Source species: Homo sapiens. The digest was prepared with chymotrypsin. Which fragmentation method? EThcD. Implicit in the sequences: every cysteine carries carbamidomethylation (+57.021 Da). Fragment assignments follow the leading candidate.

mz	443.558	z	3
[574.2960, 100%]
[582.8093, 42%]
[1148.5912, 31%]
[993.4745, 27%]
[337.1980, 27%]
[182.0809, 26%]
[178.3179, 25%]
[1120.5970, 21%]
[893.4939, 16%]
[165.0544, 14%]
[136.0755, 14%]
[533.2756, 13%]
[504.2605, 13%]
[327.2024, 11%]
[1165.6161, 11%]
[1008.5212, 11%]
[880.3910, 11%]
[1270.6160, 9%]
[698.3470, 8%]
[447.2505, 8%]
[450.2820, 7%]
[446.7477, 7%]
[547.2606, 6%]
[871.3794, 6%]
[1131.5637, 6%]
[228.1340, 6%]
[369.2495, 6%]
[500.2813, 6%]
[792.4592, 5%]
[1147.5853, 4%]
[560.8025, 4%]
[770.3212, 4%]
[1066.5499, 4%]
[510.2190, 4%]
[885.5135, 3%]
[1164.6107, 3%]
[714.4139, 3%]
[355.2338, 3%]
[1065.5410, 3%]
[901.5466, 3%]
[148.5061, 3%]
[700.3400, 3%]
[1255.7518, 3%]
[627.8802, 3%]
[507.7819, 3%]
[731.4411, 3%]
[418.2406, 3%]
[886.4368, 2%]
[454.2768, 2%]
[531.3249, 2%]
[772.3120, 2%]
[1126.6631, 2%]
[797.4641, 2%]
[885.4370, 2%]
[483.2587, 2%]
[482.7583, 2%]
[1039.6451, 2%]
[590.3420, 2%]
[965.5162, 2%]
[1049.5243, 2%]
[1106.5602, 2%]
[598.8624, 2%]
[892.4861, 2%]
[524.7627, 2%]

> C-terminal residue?
Tyrosine, written Y.

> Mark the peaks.
182.0809 = y1; 510.2190 = y5; 880.3910 = z8; 993.4745 = z9; 524.7627 = b9++; 1147.5853 = b10; 574.2960 = b10++; 337.1980 = c2; 450.2820 = c3; 893.4939 = c7; 447.2505 = c7++; 1008.5212 = c8; 1065.5410 = c9; 533.2756 = c9++; 1164.6107 = c10; 582.8093 = c10++; 892.4861 = c7-H; 500.2813 = internal LRTE; 136.0755 = imm. Y; 1066.5499 = c9 iso1

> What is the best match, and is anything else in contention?
YRLRTEGDGVY
Reliability: 99%